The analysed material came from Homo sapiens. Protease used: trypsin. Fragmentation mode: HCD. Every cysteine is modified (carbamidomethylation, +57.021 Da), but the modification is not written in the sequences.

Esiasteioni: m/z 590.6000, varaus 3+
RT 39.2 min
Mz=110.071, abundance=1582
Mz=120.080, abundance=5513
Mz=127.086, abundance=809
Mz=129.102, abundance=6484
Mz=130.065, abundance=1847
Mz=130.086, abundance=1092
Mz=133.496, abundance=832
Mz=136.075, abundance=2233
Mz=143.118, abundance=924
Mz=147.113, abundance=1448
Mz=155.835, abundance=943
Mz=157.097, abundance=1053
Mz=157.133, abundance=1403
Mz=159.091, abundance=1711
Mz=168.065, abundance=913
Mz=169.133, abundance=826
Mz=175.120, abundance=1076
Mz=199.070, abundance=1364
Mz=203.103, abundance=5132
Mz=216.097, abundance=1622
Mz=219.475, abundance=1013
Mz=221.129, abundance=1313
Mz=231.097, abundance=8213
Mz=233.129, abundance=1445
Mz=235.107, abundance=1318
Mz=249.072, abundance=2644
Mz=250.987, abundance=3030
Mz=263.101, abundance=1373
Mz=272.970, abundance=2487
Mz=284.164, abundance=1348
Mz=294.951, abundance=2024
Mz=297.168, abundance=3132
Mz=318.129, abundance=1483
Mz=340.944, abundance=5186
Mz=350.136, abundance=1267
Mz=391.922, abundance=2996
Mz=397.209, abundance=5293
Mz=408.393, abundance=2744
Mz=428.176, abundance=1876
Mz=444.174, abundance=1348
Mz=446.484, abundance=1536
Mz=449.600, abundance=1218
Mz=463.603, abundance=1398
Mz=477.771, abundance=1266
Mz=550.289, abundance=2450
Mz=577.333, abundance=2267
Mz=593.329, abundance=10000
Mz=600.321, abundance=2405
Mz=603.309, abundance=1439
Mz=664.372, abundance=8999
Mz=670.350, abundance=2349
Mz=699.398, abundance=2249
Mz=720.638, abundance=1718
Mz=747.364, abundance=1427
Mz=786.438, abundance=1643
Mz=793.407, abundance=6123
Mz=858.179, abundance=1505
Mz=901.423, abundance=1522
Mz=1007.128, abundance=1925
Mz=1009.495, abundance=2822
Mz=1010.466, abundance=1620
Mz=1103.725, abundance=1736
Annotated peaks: y5 at 593.329, y6 at 664.372, b2 at 231.097, y1-H2O at 129.102, y7 at 793.407, y3 at 397.209, a2 at 203.103, y5++ at 297.168, immonium Y at 136.075, b4-H2O at 428.176, immonium W at 159.091, b3 at 318.129, y1 at 147.113, y1-NH3 at 130.086
Putative peptide: TESQWEN[+0.9840]TEAPVSYK - highly likely
Elemental formula: C77H112N18O30
Theoretical neutral mass: 1768.7792 Da
Bonds covered: 7 of 14